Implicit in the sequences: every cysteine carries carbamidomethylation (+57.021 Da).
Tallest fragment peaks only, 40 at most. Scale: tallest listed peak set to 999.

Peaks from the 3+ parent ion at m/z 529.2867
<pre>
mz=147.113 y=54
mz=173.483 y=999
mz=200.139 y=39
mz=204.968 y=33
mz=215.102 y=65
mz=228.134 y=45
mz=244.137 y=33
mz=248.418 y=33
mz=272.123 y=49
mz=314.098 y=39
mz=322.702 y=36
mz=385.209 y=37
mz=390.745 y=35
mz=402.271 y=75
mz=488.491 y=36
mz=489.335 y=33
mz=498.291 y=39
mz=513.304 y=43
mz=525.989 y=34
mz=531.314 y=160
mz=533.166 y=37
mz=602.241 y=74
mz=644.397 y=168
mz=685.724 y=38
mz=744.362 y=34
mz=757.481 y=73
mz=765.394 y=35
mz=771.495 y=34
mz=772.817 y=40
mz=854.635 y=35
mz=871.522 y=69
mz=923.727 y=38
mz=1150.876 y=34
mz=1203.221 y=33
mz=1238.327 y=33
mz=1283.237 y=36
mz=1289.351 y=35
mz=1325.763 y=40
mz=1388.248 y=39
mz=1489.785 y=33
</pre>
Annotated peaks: 147.113 [y(1)+ +K]; 402.271 [y(4)+ +AAI]; 531.314 [y(5)+ +E]; 644.397 [y(6)+ +I]; 322.702 [y(6)++]; 757.481 [y(7)+ +I]; 871.522 [y(8)+ +N]; 215.102 [b(2)+ +VD]; 602.241 [b(6)+]; 513.304 [y(5)-H2O+]; 272.123 [int EAA]; 385.209 [int IEAA]
Putative peptide: VDSEGNINIIEAAIK (almost certain, 99%)
Mods: none; Monoisotopic mass: 1584.8359 Da; Mass error: +1.5 ppm; Intensity explained: 31%; Protein match: NAD(P)-binding domain-containing protein (CHLRE_06g300700v5, A0A2K3DR14); Position in protein: 132-146; Observed mass: 1584.838 Da

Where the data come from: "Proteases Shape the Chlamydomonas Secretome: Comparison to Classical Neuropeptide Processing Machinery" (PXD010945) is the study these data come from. The sample under study is from Chlamydomonas reinhardtii. The sample: material: soluble secretome of mating gametes; extract: SDS-PAGE gel slice, tryptic digest. Cleaved with trypsin. MS instrument: Orbitrap Fusion | fragmentation: HCD.